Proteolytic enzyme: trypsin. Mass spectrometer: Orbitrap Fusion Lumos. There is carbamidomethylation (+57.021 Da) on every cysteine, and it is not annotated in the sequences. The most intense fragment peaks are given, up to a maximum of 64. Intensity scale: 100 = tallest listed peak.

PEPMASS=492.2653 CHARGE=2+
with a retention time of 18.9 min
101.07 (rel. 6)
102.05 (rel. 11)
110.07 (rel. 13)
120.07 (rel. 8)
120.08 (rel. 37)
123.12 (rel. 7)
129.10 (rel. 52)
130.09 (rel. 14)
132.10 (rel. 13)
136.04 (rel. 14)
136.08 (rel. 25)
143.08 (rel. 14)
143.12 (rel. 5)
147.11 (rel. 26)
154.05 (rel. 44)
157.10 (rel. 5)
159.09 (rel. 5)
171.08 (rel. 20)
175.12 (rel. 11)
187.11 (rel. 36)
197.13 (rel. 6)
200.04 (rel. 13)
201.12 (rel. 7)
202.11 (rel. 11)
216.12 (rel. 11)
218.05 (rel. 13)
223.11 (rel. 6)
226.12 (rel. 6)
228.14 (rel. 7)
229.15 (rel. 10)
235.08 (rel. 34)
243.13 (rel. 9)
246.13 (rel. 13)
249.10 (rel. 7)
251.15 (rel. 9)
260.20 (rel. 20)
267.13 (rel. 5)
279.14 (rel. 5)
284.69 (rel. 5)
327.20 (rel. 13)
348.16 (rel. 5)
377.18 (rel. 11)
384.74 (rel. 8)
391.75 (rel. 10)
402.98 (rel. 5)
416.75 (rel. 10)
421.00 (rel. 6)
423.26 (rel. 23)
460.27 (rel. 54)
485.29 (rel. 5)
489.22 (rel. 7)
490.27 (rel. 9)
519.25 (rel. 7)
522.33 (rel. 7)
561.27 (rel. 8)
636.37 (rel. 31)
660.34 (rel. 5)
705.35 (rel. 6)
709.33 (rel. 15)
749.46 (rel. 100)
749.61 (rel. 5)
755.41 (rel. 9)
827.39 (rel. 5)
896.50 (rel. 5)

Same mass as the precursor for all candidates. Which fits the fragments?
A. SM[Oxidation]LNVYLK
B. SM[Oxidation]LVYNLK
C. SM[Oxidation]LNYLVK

Answer: A

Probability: 99%
Peak labels:
mz,ion
129.10,y1-H2O
130.09,y1-NH3
136.08,Y immonium
147.11,y1
171.08,b2-CH4SO
235.08,b2
260.20,y2
327.20,int. LNV
348.16,b3
377.18,int. NVY
423.26,y3
460.27,prec-CH4SO^2
490.27,int. LNVY
522.33,y4
561.27,b5
636.37,y5
660.34,b6-CH4SO
749.46,y6
896.50,y7